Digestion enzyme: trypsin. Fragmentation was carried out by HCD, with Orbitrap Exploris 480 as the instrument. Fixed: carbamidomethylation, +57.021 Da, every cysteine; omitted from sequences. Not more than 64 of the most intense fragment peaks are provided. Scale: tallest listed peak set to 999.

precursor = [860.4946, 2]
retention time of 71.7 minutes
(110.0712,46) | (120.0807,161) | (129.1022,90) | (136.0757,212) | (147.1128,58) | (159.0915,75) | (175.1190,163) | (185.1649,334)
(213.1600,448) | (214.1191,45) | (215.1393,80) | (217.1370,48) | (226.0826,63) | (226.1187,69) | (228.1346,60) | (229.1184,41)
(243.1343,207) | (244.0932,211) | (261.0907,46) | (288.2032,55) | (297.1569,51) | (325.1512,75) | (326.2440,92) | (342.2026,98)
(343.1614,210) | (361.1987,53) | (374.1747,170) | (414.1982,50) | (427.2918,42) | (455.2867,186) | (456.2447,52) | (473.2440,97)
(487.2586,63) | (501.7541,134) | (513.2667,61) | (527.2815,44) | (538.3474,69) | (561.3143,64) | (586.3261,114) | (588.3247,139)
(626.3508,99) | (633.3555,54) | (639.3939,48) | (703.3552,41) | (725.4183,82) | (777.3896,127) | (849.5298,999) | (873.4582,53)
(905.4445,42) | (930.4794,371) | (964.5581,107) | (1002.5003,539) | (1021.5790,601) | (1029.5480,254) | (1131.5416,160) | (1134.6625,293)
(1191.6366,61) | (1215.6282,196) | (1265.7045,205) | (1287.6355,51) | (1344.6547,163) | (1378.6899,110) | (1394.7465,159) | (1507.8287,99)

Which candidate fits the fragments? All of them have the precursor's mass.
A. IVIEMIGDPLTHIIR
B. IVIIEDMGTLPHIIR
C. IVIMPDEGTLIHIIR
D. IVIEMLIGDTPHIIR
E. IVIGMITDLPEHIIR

Pick A, IVIEMIGDPLTHIIR. Matched b and y ions by option: 16 for A, 8 for B, 7 for C, 13 for D and 7 for E.

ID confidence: 0.99
Peaks accounted for:
- y1, 175.1190
- y2, 288.2032
- y4, 538.3474
- y5, 639.3939
- y7, 849.5298
- y8, 964.5581
- y9, 1021.5790
- y10, 1134.6625
- y11, 1265.7045
- y11++, 633.3555
- y12, 1394.7465
- y13, 1507.8287
- b2, 213.1600
- b3, 326.2440
- b4, 455.2867
- b5, 586.3261
- a2, 185.1649
- a4, 427.2918
- int LT, 215.1393
- int IE, 243.1343
- int EM, 261.0907
- int VIE, 342.2026
- int IEM, 374.1747
- int VIEM, 473.2440
- int IEMI, 487.2586
- imm(H), 110.0712
Likely also present: ENVYWVGGIDWNIR, 2+, precursor 860.93. Ions: b2 244.0932, b3 343.1614, y4 588.3247, y5 703.3552, y7 873.4582, y8 930.4794, y9 1029.5480, y10 1215.6282, y11 1378.6899